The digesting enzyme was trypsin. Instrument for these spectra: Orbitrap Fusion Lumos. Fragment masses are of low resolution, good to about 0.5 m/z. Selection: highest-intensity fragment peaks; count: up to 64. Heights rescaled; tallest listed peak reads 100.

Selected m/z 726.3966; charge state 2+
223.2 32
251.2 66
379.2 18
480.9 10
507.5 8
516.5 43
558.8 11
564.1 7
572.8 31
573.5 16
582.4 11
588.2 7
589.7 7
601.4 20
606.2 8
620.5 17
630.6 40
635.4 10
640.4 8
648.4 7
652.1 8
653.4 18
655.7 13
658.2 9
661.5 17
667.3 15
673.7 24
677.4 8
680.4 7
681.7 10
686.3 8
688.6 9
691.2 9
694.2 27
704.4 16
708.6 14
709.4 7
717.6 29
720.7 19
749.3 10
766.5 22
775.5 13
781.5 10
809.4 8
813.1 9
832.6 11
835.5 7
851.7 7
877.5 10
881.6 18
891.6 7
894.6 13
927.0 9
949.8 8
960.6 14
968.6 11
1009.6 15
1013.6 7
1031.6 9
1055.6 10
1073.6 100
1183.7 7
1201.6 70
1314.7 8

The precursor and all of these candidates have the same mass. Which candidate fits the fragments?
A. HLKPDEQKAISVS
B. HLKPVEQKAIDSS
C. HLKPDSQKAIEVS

B = HLKPVEQKAIDSS.

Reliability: 99%
Fragment ions: y8 877.5, y10 1073.6, y11 1201.6, y11++ 601.4, y12 1314.7, y12++ 658.2, b2 251.2, b3 379.2, b6 704.4, b7 832.6, b8 960.6, b8++ 480.9, b9 1031.6, b9++ 516.5, b10++ 572.8, b11++ 630.6, y10-H2O 1055.6, y11-H2O 1183.7, b6-H2O 686.3, b9-H2O 1013.6, a2 223.2, parent-H2O++ 717.6